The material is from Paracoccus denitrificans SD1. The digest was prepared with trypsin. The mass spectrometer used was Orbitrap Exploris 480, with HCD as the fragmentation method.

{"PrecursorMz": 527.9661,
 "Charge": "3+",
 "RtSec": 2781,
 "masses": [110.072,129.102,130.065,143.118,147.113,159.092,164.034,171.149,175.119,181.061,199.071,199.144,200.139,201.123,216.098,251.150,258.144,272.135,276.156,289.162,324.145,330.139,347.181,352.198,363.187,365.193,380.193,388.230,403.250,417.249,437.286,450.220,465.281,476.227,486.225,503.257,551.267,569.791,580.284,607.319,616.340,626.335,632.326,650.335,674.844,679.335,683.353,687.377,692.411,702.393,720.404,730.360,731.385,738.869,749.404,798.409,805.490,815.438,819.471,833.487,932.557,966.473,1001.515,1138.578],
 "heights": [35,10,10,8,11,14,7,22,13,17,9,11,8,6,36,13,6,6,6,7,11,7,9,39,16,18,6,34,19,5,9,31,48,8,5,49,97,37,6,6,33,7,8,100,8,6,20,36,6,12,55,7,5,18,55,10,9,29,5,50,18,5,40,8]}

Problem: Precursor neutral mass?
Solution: 1580.876 Da, from (m/z − 1.00728) × 3.

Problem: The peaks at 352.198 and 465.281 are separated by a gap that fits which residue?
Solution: The match is leucine or isoleucine (L/I): gap 113.083, residue mass 113.084.

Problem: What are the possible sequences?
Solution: ITHLPTGIVVTSSEK, 99%

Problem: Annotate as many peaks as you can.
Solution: y6 (650.335), y5 (551.267), y7 (749.404), b7 (720.404), b8 (833.487), b4 (465.281), b3 (352.198), immonium H (110.072), y4 (450.220), internal VV-CO (171.149), b9 (932.557), y3 (363.187), internal HL (251.150), b7-H2O (702.393), y1 (147.113), internal VV (199.144), y1-H2O (129.102), a8 (805.490), a4 (437.286), y6-H2O (632.326), y2-H2O (258.144), a7 (692.411), y2 (276.156), internal VT (201.123), b8 2+ (417.249)
Another precursor seems to contribute: SQNIHWQALDVNR, charge 3, m/z 527.60; its peaks: y1 (175.119), b2 (216.098), y2 (289.162), b3 (330.139), y3 (388.230), y4 (503.257), b5 (580.284), y5 (616.340), y6 (687.377), y7 (815.438), y8 (1001.515), y9 (1138.578)